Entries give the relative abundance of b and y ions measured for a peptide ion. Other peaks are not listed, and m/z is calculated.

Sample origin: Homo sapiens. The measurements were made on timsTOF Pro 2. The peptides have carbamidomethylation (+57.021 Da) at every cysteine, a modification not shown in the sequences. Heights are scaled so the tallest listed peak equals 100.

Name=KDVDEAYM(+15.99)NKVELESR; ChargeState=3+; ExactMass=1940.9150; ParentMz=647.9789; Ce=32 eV
| mz | abundance | ion |
| --- | --- | --- |
| 1121.562 | 57 | y9 |
| 1082.446 | 62 | b9 |
| 974.527 | 65 | y8 |
| 907.417 | 59 | y15 2+ |
| 849.904 | 26 | y14 2+ |
| 821.368 | 33 | b7 |
| 800.370 | 75 | y13 2+ |
| 742.856 | 70 | y12 2+ |
| 732.389 | 77 | y6 |
| 658.304 | 59 | b6 |
| 655.308 | 59 | b11 2+ |
| 642.816 | 92 | y10 2+ |
| 633.320 | 55 | y5 |
| 587.267 | 52 | b5 |
| 561.285 | 100 | y9 2+ |
| 504.278 | 39 | y4 |
| 487.767 | 80 | y8 2+ |
| 484.705 | 89 | b8 2+ |
| 458.225 | 68 | b4 |
| 391.194 | 51 | y3 |
| 343.198 | 14 | b3 |
//

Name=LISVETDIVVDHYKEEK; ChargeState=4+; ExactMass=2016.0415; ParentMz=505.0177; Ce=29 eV
| mz | abundance | ion |
| --- | --- | --- |
| 1146.579 | 22 | y9 |
| 1047.510 | 4 | y8 |
| 952.486 | 36 | y16 2+ |
| 948.442 | 26 | y7 |
| 852.428 | 63 | y14 2+ |
| 833.415 | 38 | y6 |
| 802.894 | 46 | y13 2+ |
| 758.393 | 37 | b7 |
| 696.356 | 26 | y5 |
| 687.849 | 100 | y11 2+ |
| 630.335 | 40 | y10 2+ |
| 573.793 | 49 | y9 2+ |
| 533.293 | 45 | y4 |
| 524.259 | 48 | y8 2+ |
| 413.276 | 34 | b4 |
| 314.207 | 29 | b3 |
//

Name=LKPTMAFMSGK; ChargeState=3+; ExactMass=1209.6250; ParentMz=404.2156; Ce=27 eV
| mz | abundance | ion |
| --- | --- | --- |
| 969.453 | 38 | y9 |
| 789.433 | 26 | b7 |
| 771.353 | 8 | y7 |
| 642.364 | 42 | b6 |
| 640.312 | 48 | y6 |
| 571.327 | 23 | b5 |
| 569.275 | 22 | y5 |
| 549.278 | 53 | y10 2+ |
| 422.207 | 100 | y4 |
| 291.166 | 61 | y3 |
//

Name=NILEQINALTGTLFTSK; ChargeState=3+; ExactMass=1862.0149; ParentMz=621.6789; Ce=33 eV
| mz | abundance | ion |
| --- | --- | --- |
| 1265.710 | 14 | y12 |
| 1152.626 | 11 | y11 |
| 1038.583 | 23 | y10 |
| 967.546 | 26 | y9 |
| 896.484 | 7 | b8 |
| 854.462 | 100 | y8 |
| 825.446 | 24 | b7 |
| 753.414 | 43 | y7 |
| 711.404 | 47 | b6 |
| 697.388 | 28 | y13 2+ |
| 696.393 | 40 | y6 |
| 598.320 | 26 | b5 |
| 595.345 | 29 | y5 |
| 482.261 | 24 | y4 |
| 470.261 | 25 | b4 |
| 341.218 | 35 | b3 |
| 335.193 | 28 | y3 |
| 228.134 | 34 | b2 |
//

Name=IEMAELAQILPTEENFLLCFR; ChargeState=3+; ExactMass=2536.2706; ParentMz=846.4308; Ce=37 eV
| mz | abundance | ion |
| --- | --- | --- |
| 1538.767 | 57 | y12 |
| 1425.683 | 32 | y11 |
| 1112.602 | 42 | b10 |
| 1098.540 | 48 | y8 |
| 999.518 | 74 | b9 |
| 969.497 | 72 | y7 |
| 890.459 | 61 | y14 2+ |
| 886.434 | 76 | b8 |
| 769.887 | 89 | y12 2+ |
| 758.375 | 64 | b7 |
| 713.345 | 55 | y11 2+ |
| 708.386 | 64 | y5 |
| 687.338 | 100 | b6 |
| 595.302 | 83 | y4 |
| 574.254 | 52 | b5 |
| 482.218 | 68 | y3 |
| 445.212 | 80 | b4 |
//

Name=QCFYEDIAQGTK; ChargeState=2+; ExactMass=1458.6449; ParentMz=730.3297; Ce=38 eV
| mz | abundance | ion |
| --- | --- | --- |
| 1331.594 | 4 | y11 |
| 1171.563 | 78 | y10 |
| 1027.419 | 41 | b8 |
| 1024.495 | 69 | y9 |
| 861.431 | 100 | y8 |
| 843.298 | 10 | b6 |
| 732.389 | 69 | y7 |
| 728.271 | 10 | b5 |
| 617.362 | 45 | y6 |
| 599.228 | 26 | b4 |
| 504.278 | 42 | y5 |
| 436.165 | 48 | b3 |
| 433.241 | 46 | y4 |
| 305.182 | 34 | y3 |
| 289.096 | 78 | b2 |
| 248.160 | 41 | y2 |
//

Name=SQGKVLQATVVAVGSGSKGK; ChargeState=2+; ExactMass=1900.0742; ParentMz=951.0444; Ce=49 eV
| mz | abundance | ion |
| --- | --- | --- |
| 1628.969 | 8 | y17 |
| 1288.722 | 42 | y14 |
| 1281.753 | 45 | b13 |
| 1182.684 | 9 | b12 |
| 1160.663 | 61 | y13 |
| 1111.647 | 64 | b11 |
| 1089.626 | 65 | y12 |
| 1012.579 | 100 | b10 |
| 988.579 | 56 | y11 |
| 889.510 | 87 | y10 |
| 812.462 | 18 | b8 |
| 790.442 | 76 | y9 |
| 741.425 | 49 | b7 |
| 719.405 | 42 | y8 |
| 620.336 | 83 | y7 |
| 613.367 | 41 | b6 |
| 563.315 | 75 | y6 |
| 500.283 | 77 | b5 |
| 332.229 | 8 | y3 |
| 273.119 | 71 | b3 |
| 216.098 | 32 | b2 |
//

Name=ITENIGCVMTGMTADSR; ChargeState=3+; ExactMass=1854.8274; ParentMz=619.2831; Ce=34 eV
| mz | abundance | ion |
| --- | --- | --- |
| 1285.533 | 7 | y12 |
| 1176.539 | 12 | b11 |
| 1068.481 | 16 | y10 |
| 1018.470 | 5 | b9 |
| 969.413 | 35 | y9 |
| 887.429 | 16 | b8 |
| 838.372 | 100 | y8 |
| 821.355 | 21 | y15 2+ |
| 788.361 | 47 | b7 |
| 737.325 | 56 | y7 |
| 680.303 | 36 | y6 |
| 628.330 | 18 | b6 |
| 571.309 | 21 | b5 |
| 549.263 | 27 | y5 |
| 458.225 | 18 | b4 |
| 448.215 | 15 | y4 |
| 419.690 | 19 | y8 2+ |
| 377.178 | 24 | y3 |
| 340.655 | 33 | y6 2+ |
| 275.135 | 27 | y5 2+ |
| 262.151 | 22 | y2 |
| 215.139 | 20 | b2 |
| 175.119 | 2 | y1 |
//

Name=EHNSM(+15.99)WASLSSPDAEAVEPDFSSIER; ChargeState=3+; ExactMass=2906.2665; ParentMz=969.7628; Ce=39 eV
| mz | abundance | ion |
| --- | --- | --- |
| 1249.606 | 14 | y11 |
| 1246.516 | 29 | b11 |
| 1072.452 | 51 | b9 |
| 979.415 | 41 | b18 2+ |
| 959.368 | 68 | b8 |
| 950.458 | 100 | y8 |
| 914.894 | 65 | b17 2+ |
| 865.360 | 50 | b16 2+ |
| 829.841 | 45 | b15 2+ |
| 738.378 | 58 | y6 |
| 591.310 | 58 | y5 |
| 536.729 | 36 | b9 2+ |
| 475.733 | 75 | y8 2+ |
| 304.162 | 77 | y2 |
//

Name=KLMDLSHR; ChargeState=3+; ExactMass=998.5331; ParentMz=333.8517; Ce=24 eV
| mz | abundance | ion |
| --- | --- | --- |
| 758.361 | 52 | y6 |
| 627.321 | 100 | y5 |
| 601.338 | 39 | b5 |
| 512.294 | 42 | y4 |
| 488.254 | 64 | b4 |
| 399.210 | 93 | y3 |
| 312.178 | 71 | y2 |
//

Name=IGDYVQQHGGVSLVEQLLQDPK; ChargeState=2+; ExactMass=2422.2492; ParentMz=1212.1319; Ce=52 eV
| mz | abundance | ion |
| --- | --- | --- |
| 1482.816 | 63 | y14 |
| 1453.743 | 36 | b14 |
| 1154.559 | 45 | b11 |
| 1055.490 | 100 | b10 |
| 998.469 | 62 | b9 |
| 970.520 | 83 | y8 |
| 941.448 | 69 | b8 |
| 841.478 | 23 | y7 |
| 713.419 | 56 | y6 |
| 676.330 | 78 | b6 |
| 600.335 | 85 | y5 |
| 487.251 | 83 | y4 |
| 359.193 | 97 | y3 |
| 244.166 | 58 | y2 |
//